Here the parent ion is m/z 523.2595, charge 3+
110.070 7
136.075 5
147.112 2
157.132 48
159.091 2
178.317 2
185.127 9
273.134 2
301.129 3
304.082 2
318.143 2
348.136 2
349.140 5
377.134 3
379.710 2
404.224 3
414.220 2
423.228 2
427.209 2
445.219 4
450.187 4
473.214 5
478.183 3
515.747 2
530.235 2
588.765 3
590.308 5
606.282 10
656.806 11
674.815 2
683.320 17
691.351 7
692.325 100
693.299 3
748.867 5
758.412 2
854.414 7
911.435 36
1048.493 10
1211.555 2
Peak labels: y3 +QTR (404.224); y4 +W (590.308); y5 +T (691.351); y6 +Y (854.414); y7 +G (911.435); y8 +H (1048.493); y9 +Y (1211.555); y9²⁺ (606.282); y10²⁺ +T (656.806); y11²⁺ +A (692.325); y12²⁺ +I (748.867); b2 +AI (185.127); y8-H2O²⁺ (515.747); y11-H2O²⁺ (683.320); a2 (157.132); internal YH-CO (273.134); internal YH (301.129); internal ATYH (473.214); immonium H (110.070); immonium Y (136.075); immonium W (159.091)
Ranked matches: {"AIATYHGYTWQTR": 0.99}
Mods: none; Calculated monoisotopic mass: 1566.7579 Da; Mass error: -0.8 ppm; Share of listed intensity explained: 86%; Neutral mass: 1566.757 Da; Residues whose order the peaks leave open: Q11-R13

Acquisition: The study's record names Yarrowia lipolytica and Rhodotorula toruloides. Sample conditions: strain: IFO0880; material: cells; method: label-free data-dependent acquisition, Orbitrap Fusion Lumos. Protease: trypsin. Fragmentation was carried out by HCD.